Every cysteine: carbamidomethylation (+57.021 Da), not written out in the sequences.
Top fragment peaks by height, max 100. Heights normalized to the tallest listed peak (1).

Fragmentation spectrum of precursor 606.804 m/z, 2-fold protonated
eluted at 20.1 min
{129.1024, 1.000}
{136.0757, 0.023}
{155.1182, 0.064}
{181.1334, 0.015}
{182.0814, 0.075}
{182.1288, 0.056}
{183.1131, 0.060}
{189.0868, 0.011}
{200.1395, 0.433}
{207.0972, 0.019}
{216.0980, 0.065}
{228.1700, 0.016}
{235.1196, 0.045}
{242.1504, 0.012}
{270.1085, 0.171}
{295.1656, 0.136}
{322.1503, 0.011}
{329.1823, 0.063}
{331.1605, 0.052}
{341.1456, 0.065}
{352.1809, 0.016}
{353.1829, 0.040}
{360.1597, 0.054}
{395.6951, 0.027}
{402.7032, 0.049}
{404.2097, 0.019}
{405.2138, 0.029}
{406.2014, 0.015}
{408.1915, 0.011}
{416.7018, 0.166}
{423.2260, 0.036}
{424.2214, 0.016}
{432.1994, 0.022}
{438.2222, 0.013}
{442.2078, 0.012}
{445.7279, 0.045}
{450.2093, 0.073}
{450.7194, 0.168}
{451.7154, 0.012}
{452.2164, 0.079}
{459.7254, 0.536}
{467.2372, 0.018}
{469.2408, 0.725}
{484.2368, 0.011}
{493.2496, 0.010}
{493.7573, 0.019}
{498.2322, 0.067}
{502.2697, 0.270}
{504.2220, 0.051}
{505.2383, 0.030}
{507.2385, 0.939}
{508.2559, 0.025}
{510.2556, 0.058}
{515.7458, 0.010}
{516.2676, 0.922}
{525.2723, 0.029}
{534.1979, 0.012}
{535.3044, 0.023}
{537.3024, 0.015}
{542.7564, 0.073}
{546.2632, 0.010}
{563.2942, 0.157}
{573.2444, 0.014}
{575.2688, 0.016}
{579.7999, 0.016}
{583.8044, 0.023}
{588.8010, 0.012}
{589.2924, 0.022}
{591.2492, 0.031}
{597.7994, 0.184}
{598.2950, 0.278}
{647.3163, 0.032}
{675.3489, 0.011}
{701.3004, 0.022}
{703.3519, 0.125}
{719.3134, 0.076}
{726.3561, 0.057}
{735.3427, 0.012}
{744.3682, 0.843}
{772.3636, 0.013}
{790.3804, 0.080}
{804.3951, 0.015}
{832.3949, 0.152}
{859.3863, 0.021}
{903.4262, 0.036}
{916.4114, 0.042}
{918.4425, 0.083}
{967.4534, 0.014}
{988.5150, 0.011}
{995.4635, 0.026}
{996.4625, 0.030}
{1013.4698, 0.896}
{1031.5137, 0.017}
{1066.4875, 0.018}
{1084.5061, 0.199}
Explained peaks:
136.0757 → imm(Y)
182.0814 → y1
182.1288 → b2-H2O
183.1131 → b2-NH3
200.1395 → b2
216.0980 → int. SQ
235.1196 → int. PH
242.1504 → int. QL
270.1085 → int. PGD
295.1656 → y2
322.1503 → int. PHS
329.1823 → int. SQL
341.1456 → int. APGD
352.1809 → b7 2+
395.6951 → b8 2+
405.2138 → y3-H2O
406.2014 → y3-NH3
423.2260 → y3
450.2093 → int. PHSQ
450.7194 → b9-H2O 2+
452.2164 → b5-NH3
459.7254 → b9 2+
469.2408 → b5
498.2322 → y9-H2O 2+
504.2220 → int. PGDPH
507.2385 → y9 2+
510.2556 → y4
516.2676 → b10 2+
542.7564 → y10 2+
563.2942 → int. PHSQL
591.2492 → int. PGDPHS
597.7994 → prec-H2O 2+
598.2950 → prec-NH3 2+
647.3163 → y5
703.3519 → b7
726.3561 → y6-H2O
744.3682 → y6
790.3804 → b8
916.4114 → y8
918.4425 → b9
995.4635 → y9-H2O
996.4625 → y9-H2O isotope
1013.4698 → y9
1066.4875 → y10-H2O
1084.5061 → y10
Candidates:
1) KAPGDPHSQLY	0.99
Molecular formula: C54H81N15O17; Calculated mass: 1211.5935 Da; Explained intensity: 76%; Bond coverage: 9 of 10; Measured neutral mass: 1211.593 Da; Order not shown by the fragments: G4-D5

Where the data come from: Experimental condition: run type: standard. Fragmentation by HCD. Sample: chemically synthesised peptides.